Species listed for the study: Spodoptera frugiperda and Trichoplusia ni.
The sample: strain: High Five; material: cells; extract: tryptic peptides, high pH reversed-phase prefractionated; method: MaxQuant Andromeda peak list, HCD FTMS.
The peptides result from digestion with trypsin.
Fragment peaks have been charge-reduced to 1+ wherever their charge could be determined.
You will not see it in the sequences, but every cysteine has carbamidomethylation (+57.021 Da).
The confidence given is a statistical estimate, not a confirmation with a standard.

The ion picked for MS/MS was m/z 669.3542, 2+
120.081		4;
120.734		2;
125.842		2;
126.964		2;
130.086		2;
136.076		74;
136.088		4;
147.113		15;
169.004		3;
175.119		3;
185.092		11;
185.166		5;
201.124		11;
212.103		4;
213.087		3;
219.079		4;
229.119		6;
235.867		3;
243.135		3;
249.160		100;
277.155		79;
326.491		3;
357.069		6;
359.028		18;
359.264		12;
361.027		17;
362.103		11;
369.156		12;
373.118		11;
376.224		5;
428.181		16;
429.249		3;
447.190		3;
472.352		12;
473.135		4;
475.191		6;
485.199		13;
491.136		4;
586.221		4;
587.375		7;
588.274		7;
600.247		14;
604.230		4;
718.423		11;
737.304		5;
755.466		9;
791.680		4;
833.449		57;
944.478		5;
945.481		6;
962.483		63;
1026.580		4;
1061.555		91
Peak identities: [(130.086, "y1-NH3"), (136.076, "imm(Y)"), (147.113, "y1"), (201.124, "VE-CO internal"), (229.119, "VE internal"), (249.160, "a2"), (277.155, "b2"), (359.264, "y3"), (362.103, "N[Deamidated]MD internal"), (376.224, "b3"), (472.352, "y4"), (587.375, "y5"), (718.423, "y6"), (833.449, "y7"), (944.478, "y8-H2O"), (945.481, "y8-H2O iso1"), (962.483, "y8"), (1061.555, "y9")]
Putative IDs:
* YLVEN[Deamidated]MDILVK: 0.99
Modified residues: deamidation on N5
Calculated monoisotopic mass: 1336.6948 Da
Bond coverage: 8 of 10